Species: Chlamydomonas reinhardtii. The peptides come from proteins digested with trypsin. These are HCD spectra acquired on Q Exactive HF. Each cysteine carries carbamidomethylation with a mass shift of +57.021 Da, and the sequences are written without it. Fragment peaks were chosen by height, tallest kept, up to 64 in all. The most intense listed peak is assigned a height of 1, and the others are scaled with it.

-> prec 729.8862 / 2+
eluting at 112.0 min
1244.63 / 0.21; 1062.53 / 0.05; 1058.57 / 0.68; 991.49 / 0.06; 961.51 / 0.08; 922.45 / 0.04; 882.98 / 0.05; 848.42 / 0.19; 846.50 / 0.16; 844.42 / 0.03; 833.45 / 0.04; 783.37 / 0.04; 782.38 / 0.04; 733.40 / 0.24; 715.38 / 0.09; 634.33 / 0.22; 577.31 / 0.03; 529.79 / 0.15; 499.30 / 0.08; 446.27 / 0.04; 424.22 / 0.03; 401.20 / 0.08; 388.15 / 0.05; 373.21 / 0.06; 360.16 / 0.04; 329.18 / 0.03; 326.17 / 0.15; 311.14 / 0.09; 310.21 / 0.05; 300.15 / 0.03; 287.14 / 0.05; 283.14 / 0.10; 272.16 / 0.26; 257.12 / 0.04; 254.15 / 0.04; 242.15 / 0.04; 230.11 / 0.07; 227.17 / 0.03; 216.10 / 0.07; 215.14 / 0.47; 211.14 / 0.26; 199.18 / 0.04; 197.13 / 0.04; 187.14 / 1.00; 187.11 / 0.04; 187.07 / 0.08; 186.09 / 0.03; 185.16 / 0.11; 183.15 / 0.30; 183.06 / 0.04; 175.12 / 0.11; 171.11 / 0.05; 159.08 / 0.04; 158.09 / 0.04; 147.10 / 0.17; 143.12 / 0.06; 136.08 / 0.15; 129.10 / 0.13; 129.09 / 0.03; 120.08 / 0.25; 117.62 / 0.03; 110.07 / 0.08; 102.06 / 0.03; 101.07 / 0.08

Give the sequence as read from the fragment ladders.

Neutral mass 1457.758 Da (precursor m/z 729.8862, 2+).

The y ladder begins at 19.018 (water plus a proton) and is read from the C-terminus:
y1 175.12: +156.10 = R
y? 446.27: +271.15 = an unread stretch
y? 577.31: +131.04 = M
y? 634.33: +57.02 = G
y? 733.40: +99.07 = V
y? 848.42: +115.02 = D
y? 961.51: +113.09 = L/I
y? 1058.57: +97.06 = P
y? 1244.63: +186.06 = perhaps W, or A + D, or E + G (order unknown)
Final y -> MH+: 214.14 = perhaps L/I + T (order unknown)

b series | from N-terminus | start H+ (1.007):
b2 215.14: +214.13 = perhaps L/I + T (order unknown)
b3 272.16: +57.02 = G
b4 401.20: +129.04 = E

So far the sequence reads [214.13 Da]GEPLDVGM[271.15 Da]R, with masses in place of the unread parts. I and L are not distinguished.

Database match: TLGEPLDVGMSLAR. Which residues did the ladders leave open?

Gap 214.13 -> TL (214.132)
Gap 271.15 -> SLA (271.153)
Peptide mass: 1457.755 Da (calculated).

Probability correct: 0.99
Annotation: y1 +R (175.12), y4 +SLA (446.27), y5 +M (577.31), y6 +G (634.33), y7 +V (733.40), y8 +D (848.42), y9 +L (961.51), y10 +P (1058.57), y10++ (529.79), y12 +GE (1244.63), b2 +TL (215.14), b3 +G (272.16), b4 +E (401.20), y1-NH3 (158.09), b2-H2O (197.13), b3-H2O (254.15), a2 (187.14), a4 (373.21), internal LG-CO (143.12), internal GE-CO (159.08), internal LG (171.11), internal PL-CO (183.15), internal GE (187.07), internal PL (211.14), internal LGE (300.15), internal PLD (326.17), imm(E) (102.06)